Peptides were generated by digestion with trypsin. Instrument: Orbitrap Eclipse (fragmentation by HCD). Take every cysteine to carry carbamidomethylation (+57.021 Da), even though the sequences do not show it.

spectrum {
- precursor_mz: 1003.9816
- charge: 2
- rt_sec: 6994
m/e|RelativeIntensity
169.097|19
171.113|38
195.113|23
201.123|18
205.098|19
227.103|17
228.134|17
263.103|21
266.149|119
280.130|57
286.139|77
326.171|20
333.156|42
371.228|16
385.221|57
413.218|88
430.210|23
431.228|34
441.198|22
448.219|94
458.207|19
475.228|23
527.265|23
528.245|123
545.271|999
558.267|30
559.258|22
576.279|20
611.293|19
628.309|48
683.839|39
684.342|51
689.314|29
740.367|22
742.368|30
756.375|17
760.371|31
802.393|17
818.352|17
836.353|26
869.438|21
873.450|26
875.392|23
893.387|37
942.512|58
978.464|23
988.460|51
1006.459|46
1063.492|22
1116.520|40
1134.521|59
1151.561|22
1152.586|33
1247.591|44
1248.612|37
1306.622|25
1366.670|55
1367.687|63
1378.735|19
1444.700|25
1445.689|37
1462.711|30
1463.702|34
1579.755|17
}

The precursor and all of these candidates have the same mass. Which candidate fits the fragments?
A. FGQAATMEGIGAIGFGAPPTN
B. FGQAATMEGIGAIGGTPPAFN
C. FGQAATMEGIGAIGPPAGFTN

It is B, FGQAATMEGIGAIGGTPPAFN. For the b and y ions, the match counts are 13 for A, 16 for B and 12 for C.

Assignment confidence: 99%
What each peak is:
y2	280.130
y4	448.219
y5	545.271
y8	760.371
y9	873.450
b2	205.098
b3	333.156
b5	475.228
b6	576.279
b8	836.353
b9	893.387
b10	1006.459
b11	1063.492
b12	1134.521
b13	1247.591
b16	1462.711
y2-NH3	263.103
y4-H2O	430.210
y5-NH3	528.245
y6-H2O	628.309
b5-NH3	458.207
b6-H2O	558.267
b6-NH3	559.258
b7-H2O	689.314
b8-H2O	818.352
b10-H2O	988.460
b12-H2O	1116.520
b16-H2O	1444.700
b16-NH3	1445.689
internal PA	169.097
internal GI	171.113
internal PP	195.113
internal GIG	228.134
internal PPA	266.149
internal PPAF	413.218
b16 iso1	1463.702